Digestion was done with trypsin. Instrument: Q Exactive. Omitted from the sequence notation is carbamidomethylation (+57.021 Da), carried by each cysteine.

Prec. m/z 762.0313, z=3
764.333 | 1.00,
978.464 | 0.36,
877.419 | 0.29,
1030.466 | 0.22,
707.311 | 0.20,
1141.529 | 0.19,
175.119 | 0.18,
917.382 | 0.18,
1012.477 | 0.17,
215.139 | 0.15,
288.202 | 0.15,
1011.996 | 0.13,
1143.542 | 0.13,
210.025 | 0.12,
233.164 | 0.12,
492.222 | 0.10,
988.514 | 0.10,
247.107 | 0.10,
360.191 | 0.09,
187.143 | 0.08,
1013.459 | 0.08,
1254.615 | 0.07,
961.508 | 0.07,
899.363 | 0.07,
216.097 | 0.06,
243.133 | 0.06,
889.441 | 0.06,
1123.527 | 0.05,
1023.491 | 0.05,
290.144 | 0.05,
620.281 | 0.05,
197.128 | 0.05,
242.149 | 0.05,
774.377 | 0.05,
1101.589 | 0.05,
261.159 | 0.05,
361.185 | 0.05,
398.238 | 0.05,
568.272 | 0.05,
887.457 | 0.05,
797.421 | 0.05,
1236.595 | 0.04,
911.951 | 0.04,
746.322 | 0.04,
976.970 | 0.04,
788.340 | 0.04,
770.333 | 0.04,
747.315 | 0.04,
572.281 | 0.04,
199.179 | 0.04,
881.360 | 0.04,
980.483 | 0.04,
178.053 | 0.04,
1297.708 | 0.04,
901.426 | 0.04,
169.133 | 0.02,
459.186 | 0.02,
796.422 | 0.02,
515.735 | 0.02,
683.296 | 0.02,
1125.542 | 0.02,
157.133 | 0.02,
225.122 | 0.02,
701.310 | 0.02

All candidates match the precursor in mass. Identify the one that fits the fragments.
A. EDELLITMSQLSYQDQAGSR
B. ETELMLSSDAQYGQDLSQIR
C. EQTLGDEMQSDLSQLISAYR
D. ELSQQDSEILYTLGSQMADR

D fits best. b and y ion matches: 1 for A, 2 for B, 1 for C and 17 for D.

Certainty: 99%
Peak annotations: 175.119 is y1, 290.144 is y2, 361.185 is y3, 492.222 is y4, 620.281 is y5, 707.311 is y6, 764.333 is y7, 877.419 is y8, 978.464 is y9, 1141.529 is y10, 1254.615 is y11, 243.133 is b2, 701.310 is b6, 788.340 is b7, 917.382 is b8, 1030.466 is b9, 1143.542 is b10, 746.322 is y7-H2O, 1123.527 is y10-H2O, 1236.595 is y11-H2O, 225.122 is b2-H2O, 568.272 is b5-H2O, 683.296 is b6-H2O, 770.333 is b7-H2O, 899.363 is b8-H2O, 1125.542 is b10-H2O, 215.139 is a2, 216.097 is internal-SQ, 459.186 is internal-SQQD